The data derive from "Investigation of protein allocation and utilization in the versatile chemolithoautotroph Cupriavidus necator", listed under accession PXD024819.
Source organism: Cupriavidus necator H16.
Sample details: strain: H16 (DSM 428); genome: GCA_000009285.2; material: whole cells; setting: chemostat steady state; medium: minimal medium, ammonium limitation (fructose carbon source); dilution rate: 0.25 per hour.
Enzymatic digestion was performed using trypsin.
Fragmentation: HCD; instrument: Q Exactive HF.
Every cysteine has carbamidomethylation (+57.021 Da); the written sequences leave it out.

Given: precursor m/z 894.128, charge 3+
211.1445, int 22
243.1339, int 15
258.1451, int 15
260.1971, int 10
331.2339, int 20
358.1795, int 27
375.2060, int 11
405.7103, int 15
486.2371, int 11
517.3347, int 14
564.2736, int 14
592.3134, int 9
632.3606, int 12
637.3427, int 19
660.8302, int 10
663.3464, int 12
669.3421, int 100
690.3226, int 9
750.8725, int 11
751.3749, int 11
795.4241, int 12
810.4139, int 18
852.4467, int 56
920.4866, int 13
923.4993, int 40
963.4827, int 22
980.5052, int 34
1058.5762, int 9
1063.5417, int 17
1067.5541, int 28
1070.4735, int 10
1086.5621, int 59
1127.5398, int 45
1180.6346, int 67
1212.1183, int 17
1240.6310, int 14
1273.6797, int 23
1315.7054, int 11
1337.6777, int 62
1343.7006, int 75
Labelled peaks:
- 260.1971: y2
- 331.2339: y3
- 517.3347: y5
- 632.3606: y6
- 795.4241: y7
- 852.4467: y8
- 980.5052: y9
- 1127.5398: y10
- 564.2736: y10(2+)
- 1240.6310: y11
- 1337.6777: y12
- 669.3421: y12(2+)
- 750.8725: y13(2+)
- 1063.5417: y18(2+)
- 1212.1183: y21(2+)
- 258.1451: b3
- 920.4866: b9
- 1067.5541: b10
- 1180.6346: b11
- 1343.7006: b12
- 963.4827: y9-NH3
- 1273.6797: y12-CH4SO
- 637.3427: y12-CH4SO(2+)
- 660.8302: y12-NH3(2+)
- 663.3464: b12-H2O(2+)
- 1315.7054: a12
- 211.1445: internal IP
- 358.1795: internal PLM(+15.99)
- 486.2371: internal PLM(+15.99)Q
- 751.3749: y13(2+) isotope
Candidate peptides:
* SGIPISVHEFLYPLM(+15.99)QGYDSVALK | almost certain, 99%
Mods: oxidation on M15
Chemical formula: C124H190N28O36S
Share of listed intensity explained: 80%
Cleavages seen: 15 of 23
Source protein: Tyrosine--tRNA ligase (tyrS, Q0KED1)
Residues: 176-199
Precursor neutral mass: 2679.362 Da